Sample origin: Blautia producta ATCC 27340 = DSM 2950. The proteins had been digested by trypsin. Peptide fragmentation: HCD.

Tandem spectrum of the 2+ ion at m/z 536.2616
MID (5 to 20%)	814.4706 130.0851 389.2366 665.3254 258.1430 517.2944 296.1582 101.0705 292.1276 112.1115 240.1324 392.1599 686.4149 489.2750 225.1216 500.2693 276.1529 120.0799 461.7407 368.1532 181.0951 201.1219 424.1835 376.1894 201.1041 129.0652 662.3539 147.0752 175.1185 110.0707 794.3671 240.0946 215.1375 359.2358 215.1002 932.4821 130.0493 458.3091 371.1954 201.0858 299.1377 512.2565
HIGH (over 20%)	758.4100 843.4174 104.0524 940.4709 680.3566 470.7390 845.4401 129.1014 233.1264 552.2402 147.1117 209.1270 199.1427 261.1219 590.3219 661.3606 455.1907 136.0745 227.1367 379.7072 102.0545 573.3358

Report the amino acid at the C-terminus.
It is lysine (K).

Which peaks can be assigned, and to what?
y1 = 147.1117, y2 = 276.1529, y3 = 389.2366, y4 = 517.2944, y5 = 680.3566, y6 = 843.4174, y7 = 940.4709, y7 2+ = 470.7390, b3 = 392.1599, y1-H2O = 129.1014, y1-NH3 = 130.0851, y2-H2O = 258.1430, y4-NH3 = 500.2693, a2 = 201.1041, int(PY-CO) = 233.1264, int(PY) = 261.1219, int(YQ) = 292.1276, int(PYY) = 424.1835, int(YYQ) = 455.1907, int(PYYQ) = 552.2402, int(PYYQI) = 665.3254, int(PYYQIE) = 794.3671, immonium Q = 101.0705, immonium E = 102.0545, immonium M = 104.0524, immonium Y = 136.0745

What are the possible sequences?
1. MPYYQIEK (prob. 0.99)

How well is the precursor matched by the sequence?
From the calculated m/z, 536.2626, an error of -1.9 ppm follows.

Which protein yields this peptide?
Cyclase (GXM18_00040, A0ABX6J5C7), residues 28 to 35.